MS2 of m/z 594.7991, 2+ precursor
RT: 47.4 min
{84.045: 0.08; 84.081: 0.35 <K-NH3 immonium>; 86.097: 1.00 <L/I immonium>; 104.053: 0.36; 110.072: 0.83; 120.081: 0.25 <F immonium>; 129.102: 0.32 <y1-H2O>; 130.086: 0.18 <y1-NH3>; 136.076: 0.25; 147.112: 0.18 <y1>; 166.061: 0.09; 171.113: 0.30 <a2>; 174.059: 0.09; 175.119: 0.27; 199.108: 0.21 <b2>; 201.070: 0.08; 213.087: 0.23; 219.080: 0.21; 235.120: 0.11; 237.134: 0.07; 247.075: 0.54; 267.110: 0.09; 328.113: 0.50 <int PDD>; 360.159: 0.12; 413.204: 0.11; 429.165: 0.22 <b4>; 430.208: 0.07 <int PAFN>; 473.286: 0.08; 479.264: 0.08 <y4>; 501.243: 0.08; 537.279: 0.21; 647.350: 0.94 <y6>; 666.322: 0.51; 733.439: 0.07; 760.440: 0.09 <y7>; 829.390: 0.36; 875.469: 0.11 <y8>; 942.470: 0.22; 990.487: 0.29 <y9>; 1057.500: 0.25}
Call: TPDDLPAFNAK (0.99)
Modifications: none | Monoisotopic mass: 1187.5823 Da | Precursor error: +1.2 ppm | Explained intensity: 49% | Cleavages seen: 6 of 10 | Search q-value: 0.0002 | Observed mass: 1187.584 Da
Probably co-isolated: MDLYEYQAR/2 at m/z 594.77, with 175.119 -> y1; 247.075 -> b2; 360.159 -> b3; 537.279 -> y4; 666.322 -> y5; 829.390 -> y6; 942.470 -> y7; 1057.500 -> y8

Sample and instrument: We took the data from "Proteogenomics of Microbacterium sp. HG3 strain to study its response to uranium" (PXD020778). The sample under study is from Microbacterium sp. Sample conditions: strain: HG3. Digestion: trypsin. Instrument of acquisition: Q Exactive HF.